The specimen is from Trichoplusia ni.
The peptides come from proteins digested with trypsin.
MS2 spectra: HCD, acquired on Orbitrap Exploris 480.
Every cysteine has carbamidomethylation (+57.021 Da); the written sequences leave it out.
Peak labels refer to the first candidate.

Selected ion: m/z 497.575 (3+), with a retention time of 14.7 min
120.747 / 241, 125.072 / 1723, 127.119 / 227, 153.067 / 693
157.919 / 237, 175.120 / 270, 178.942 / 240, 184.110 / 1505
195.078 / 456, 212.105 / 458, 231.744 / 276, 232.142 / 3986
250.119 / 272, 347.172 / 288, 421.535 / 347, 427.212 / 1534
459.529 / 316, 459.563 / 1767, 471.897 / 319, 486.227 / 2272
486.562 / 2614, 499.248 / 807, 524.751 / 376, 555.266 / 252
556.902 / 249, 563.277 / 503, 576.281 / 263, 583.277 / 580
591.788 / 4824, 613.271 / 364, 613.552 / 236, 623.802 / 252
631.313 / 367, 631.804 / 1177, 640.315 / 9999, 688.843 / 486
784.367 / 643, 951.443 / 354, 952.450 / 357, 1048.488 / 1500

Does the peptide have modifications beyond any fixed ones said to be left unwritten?
Yes - deamidation on N13.

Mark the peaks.
175.120 [y1+ +R] | 232.142 [y2+ +G] | 347.172 [y3+ +N(deam)] | 784.367 [y8+] | 499.248 [y10++ +GR] | 563.277 [y11++ +Q] | 591.788 [y12++ +G] | 640.315 [y13++ +P] | 427.212 [y13+++] | 688.843 [y14++ +P] | 459.563 [y14+++] | 212.105 [b2+ +NP] | 583.277 [y12-NH3++] | 631.313 [y13-H2O++] | 631.804 [y13-NH3++] | 195.078 [b2-NH3+] | 184.110 [a2+]

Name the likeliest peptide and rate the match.
#1 NPPGQGRPEGGPN(deam)GR: very strong